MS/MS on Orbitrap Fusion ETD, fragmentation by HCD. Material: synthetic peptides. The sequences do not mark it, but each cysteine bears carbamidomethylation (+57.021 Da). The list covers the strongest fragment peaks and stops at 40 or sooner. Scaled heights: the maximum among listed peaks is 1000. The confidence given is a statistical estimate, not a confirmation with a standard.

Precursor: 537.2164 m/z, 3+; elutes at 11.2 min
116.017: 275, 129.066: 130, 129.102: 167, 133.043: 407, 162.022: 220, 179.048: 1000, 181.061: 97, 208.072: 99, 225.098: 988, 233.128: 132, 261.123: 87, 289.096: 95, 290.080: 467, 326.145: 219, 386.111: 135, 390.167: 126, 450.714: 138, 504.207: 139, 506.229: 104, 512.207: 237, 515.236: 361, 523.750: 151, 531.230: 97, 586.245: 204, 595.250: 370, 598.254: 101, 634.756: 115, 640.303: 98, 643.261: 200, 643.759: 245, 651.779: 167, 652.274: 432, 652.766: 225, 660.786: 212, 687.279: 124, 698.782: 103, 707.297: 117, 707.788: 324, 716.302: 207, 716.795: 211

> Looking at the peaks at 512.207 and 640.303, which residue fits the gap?
gap=128.096; residue=lysine (K); residue mass=128.095

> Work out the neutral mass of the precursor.
(m/z − 1.00728) × 3 = 1608.627 Da.

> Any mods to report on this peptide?
No, none.

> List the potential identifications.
{"SHTGEKPYECNQC": "99%"}

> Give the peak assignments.
mz,ion
179.048,y1
225.098,b2
290.080,y2-NH3
652.274,b11++
133.043,immonium C(cam)
595.250,b10++
515.236,b9++
707.788,b12-NH3++
643.759,b11-NH3++
512.207,b5
652.766,b11++ isotope
326.145,b3
716.795,b12++ isotope
716.302,b12++
586.245,b10-H2O++
643.261,b11-H2O++
450.714,b8++
233.128,internal PY-CO
390.167,internal PYE
707.297,b12-H2O++
506.229,b9-H2O++
640.303,b6
289.096,y2-H2O
261.123,internal PY